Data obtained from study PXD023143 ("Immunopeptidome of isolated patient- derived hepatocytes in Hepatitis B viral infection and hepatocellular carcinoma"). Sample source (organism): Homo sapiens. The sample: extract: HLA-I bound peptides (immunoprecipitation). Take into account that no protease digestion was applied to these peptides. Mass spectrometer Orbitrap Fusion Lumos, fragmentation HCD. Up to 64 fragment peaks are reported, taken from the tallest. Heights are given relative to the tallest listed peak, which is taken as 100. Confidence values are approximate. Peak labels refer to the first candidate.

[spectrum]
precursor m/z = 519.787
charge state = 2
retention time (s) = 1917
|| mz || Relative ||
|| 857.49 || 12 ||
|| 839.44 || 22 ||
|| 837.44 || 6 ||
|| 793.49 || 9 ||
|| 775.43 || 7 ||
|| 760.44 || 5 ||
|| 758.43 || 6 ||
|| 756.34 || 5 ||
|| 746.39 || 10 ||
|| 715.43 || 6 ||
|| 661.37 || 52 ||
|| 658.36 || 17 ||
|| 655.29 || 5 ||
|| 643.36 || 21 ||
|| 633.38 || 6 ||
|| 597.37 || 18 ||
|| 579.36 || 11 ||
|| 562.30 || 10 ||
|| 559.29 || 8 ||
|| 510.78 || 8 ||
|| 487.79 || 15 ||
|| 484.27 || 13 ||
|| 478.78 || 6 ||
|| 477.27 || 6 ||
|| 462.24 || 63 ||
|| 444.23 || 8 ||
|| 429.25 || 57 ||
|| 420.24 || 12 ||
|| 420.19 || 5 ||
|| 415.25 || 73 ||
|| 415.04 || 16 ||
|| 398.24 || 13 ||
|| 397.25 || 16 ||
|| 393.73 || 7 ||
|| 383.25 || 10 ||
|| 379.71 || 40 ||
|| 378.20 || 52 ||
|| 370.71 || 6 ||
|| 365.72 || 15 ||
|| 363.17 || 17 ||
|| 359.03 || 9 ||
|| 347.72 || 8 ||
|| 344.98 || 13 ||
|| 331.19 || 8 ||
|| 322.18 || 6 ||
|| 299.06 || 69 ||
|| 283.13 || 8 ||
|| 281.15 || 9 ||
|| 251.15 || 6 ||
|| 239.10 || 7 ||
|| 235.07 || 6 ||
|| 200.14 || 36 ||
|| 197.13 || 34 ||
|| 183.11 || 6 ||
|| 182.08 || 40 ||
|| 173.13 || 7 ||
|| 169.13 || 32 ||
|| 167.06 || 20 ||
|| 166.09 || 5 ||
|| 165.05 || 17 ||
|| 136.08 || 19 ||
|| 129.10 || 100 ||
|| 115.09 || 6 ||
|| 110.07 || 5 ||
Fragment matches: y1 +Y = 182.08 | y2 +V = 281.15 | y3 +P = 378.20 | y4 +V = 477.27 | y7 +SM[+15.9949]K = 839.44 | y8^2 +K = 484.27 | b2 +AK = 200.14 | b5 +SM[+15.9949]K = 562.30 | b6 +V = 661.37 | b6^2 = 331.19 | b7 +P = 758.43 | b7^2 = 379.71 | b8 +V = 857.49 | b8^2 = 429.25 | b2-17 = 183.11 | b6-64 = 597.37 | b6-18 = 643.36 | b6-18^2 = 322.18 | b7-18^2 = 370.71 | b8-64 = 793.49 | b8-18^2 = 420.24 | a6 = 633.38 | parent-64^2 = 487.79 | parent-18^2 = 510.78 | internal-KSM[+15.9949] = 363.17 | internal-SM[+15.9949]KV = 462.24 | imm. Y = 136.08
Candidates: {"AKSM[+15.9949]KVPVY": "99%"}
Share of listed intensity explained: 49% | Cleavages seen: 6 of 8 | Protein: Phosphoglucomutase-like protein 5 (PGM5, Q15124) | Species: Homo sapiens | Precursor neutral mass: 1037.559 Da | Order not shown by the fragments: S3-K5